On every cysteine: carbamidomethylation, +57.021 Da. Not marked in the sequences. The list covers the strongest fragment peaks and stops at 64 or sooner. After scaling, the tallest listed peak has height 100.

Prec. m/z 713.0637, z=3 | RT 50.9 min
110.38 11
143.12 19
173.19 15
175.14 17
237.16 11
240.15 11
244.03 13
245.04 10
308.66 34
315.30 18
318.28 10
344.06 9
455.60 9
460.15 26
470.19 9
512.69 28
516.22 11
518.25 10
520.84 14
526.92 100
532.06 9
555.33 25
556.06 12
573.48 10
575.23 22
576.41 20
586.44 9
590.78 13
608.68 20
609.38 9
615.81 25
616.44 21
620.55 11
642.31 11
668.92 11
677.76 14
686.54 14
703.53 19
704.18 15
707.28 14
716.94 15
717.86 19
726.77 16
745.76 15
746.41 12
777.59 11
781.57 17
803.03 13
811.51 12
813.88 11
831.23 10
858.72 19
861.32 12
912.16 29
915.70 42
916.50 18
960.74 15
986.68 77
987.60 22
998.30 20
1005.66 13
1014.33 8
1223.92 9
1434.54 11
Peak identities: {"110.38": "H immonium", "143.12": "b2", "175.14": "y1", "308.66": "y5++", "315.30": "b4", "344.06": "y6++", "526.92": "b10++", "608.68": "y17+++", "642.31": "y18+++", "686.54": "y6", "707.28": "parent-H2O+++", "716.94": "y14++", "726.77": "b15++", "811.51": "b17++", "858.72": "y8", "861.32": "b18++", "912.16": "y17++", "915.70": "y9 or b9", "986.68": "y10", "987.60": "y10 M+1", "998.30": "y19++"}
Top candidate: AAATYVKPLHVAGGDAVVELR
Match confidence: almost certain, 99%
PTMs: none
Formula: C96H157N27O28
Mass error: +0.1 ppm
Bond coverage: 12 of 20
Stretches of unproven order: Y5-K7, P8-H10, A12-G13, G14-D15, E19-L20

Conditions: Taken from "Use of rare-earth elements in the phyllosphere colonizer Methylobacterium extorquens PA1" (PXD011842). The sample originates from Methylorubrum extorquens PA1. Conditions of this sample: strain: PA1; material: bacterial cells. The proteins had been digested by trypsin. Which instrument and fragmentation? Orbitrap Fusion and HCD. Fragment masses are of low resolution, good to about 0.5 m/z.